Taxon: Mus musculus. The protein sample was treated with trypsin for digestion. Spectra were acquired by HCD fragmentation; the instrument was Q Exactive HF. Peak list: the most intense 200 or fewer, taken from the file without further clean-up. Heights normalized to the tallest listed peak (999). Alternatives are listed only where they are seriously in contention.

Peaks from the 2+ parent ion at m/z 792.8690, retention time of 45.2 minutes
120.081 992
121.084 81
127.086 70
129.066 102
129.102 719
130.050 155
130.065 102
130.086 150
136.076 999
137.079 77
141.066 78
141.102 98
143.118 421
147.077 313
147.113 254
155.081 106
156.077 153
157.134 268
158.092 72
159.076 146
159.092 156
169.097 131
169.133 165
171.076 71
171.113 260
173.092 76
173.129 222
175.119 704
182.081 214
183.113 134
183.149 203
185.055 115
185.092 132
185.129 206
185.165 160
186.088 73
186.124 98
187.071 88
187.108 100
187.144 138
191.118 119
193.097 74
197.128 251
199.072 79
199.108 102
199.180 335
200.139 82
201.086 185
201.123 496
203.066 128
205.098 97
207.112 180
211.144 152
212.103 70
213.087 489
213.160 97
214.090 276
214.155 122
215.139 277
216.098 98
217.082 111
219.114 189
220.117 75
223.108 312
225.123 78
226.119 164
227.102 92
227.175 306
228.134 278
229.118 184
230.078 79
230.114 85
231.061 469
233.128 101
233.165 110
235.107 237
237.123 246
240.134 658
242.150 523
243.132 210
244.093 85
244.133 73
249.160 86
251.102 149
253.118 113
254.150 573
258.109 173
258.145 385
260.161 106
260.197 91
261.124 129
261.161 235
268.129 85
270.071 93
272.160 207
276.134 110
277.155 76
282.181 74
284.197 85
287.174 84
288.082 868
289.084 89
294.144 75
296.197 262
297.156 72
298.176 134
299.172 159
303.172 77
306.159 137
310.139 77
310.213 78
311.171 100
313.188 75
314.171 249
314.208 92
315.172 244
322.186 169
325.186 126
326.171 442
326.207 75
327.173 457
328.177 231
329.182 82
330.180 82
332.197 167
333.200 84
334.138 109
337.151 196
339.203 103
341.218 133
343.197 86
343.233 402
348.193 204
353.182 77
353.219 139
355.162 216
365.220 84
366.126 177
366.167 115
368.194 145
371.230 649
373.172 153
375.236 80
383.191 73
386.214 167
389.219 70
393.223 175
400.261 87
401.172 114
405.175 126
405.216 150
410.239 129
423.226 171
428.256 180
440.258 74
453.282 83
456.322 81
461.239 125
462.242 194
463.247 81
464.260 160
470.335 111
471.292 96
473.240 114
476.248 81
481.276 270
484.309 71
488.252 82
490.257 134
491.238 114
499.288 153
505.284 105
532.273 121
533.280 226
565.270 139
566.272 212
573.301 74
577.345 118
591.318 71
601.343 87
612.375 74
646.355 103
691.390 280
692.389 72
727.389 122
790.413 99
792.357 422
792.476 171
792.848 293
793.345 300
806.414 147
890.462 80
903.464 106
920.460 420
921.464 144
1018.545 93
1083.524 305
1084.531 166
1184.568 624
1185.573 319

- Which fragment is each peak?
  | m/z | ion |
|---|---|
| 175.119 | y1 |
| 322.186 | y2 |
| 393.223 | y3 |
| 464.260 | y4 |
| 577.345 | y5 |
| 691.390 | y6 |
| 806.414 | y7 |
| 920.460 | y8 |
| 1083.524 | y9 |
| 1184.568 | y10 |
| 231.061 | b2 |
| 288.082 | b3 |
| 158.092 | y1-NH3 |
| 270.071 | b3-H2O |
| 203.066 | a2 |
| 254.150 | int. GIT-H2O |
| 272.160 | int. GIT |
| 299.172 | int. NLA |
| 120.081 | immonium F |
| 136.076 | immonium Y |
| 121.084 | immonium F M+1 |
| 137.079 | immonium Y M+1 |
| 289.084 | b3 M+1 |
| 692.389 | y6 M+1 |
| 921.464 | y8 M+1 |
| 1084.531 | y9 M+1 |
| 1185.573 | y10 M+1 |

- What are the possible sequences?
  DDGITYNDNLAAFR (confidence 99%)